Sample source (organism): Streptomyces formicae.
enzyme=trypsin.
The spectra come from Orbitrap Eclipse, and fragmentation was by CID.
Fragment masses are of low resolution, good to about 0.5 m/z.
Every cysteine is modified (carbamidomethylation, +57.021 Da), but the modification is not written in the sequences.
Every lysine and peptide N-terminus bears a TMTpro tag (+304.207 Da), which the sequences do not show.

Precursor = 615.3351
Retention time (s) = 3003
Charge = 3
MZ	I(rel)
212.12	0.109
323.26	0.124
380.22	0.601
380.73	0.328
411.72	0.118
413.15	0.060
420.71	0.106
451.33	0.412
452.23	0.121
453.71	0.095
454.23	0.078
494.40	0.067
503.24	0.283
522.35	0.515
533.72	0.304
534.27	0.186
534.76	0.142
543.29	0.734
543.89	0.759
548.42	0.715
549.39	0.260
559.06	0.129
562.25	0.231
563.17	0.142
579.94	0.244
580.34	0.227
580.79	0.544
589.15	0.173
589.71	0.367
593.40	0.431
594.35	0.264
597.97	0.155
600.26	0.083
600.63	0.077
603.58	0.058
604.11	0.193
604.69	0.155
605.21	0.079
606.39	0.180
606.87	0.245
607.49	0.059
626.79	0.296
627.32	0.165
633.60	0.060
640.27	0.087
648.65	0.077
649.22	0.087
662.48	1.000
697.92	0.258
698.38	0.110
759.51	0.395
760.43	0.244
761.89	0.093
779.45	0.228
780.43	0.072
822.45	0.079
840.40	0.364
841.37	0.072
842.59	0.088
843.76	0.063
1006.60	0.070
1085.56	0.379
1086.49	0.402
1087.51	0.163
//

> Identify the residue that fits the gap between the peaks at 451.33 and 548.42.
The gap amounts to 97.09; the matching residue is proline (P) at residue mass 97.05.

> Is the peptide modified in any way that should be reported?
Yes; oxidation on M6.

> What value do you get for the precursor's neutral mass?
1842.983 Da [(m/z − 1.00728) × 3].

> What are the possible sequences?
QVYDQM[Oxidation]PNPK (99%)

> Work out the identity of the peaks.
y1 (451.33); y2 (548.42); y3 (662.48); y4 (759.51); y4²⁺ (380.22); y5²⁺ (453.71); b6 (1085.56); b6²⁺ (543.29); b6-H2O²⁺ (534.27); y1 iso1 (452.23); y2 iso1 (549.39); y4 iso1 (760.43)

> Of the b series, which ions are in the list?
b6.

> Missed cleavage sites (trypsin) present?
There are none.

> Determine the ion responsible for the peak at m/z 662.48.
The ion y3 accounts for m/z 662.48: the last 3 residues (NPK), charge 1+.

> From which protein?
NADH-quinone oxidoreductase subunit B (nuoB, A0ABY3WDN0), residues 86 to 95.